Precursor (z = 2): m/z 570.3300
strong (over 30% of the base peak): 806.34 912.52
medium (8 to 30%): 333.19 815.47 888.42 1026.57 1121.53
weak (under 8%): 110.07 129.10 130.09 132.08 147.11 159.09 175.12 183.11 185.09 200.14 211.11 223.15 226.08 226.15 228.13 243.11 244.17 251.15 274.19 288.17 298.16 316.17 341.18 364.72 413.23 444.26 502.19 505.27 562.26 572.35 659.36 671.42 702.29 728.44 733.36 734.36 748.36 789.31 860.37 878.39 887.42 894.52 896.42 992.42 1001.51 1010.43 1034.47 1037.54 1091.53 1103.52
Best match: INPSGVKPTAR
Est. probability: 99%
Formula: C49H86N16O15
Theoretical neutral mass: 1138.6459 Da
Mass error: -0.4 ppm
Matched intensity: 46%
Bond coverage: 8 of 10
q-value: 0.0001
Source protein: Kelch domain-containing protein 4 (Klhdc4, Q921I2)
What each peak is:
175.12: y1
185.09: PS internal
200.14: a2
211.11: b2-NH3
226.15: KP internal
228.13: b2
341.18: PSGV internal
364.72: y7²⁺
444.26: y4
505.27: y10-NH3²⁺
572.35: y5
671.42: y6
728.44: y7
815.47: y8
912.52: y9
1026.57: y10

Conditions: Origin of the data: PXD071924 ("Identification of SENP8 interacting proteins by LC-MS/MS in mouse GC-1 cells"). Organism(s): Mus musculus. The sample: strain: GC-1 spermatogonial cell line; material: cell lysate; genotype: Flag-SENP8 overexpression; extract: anti-Flag immunoprecipitation, in-gel digest. Enzyme: trypsin. Measured on Orbitrap Fusion Lumos. The peak lists were processed by MaxQuant, which moves fragments of known charge to their 1+ m/z.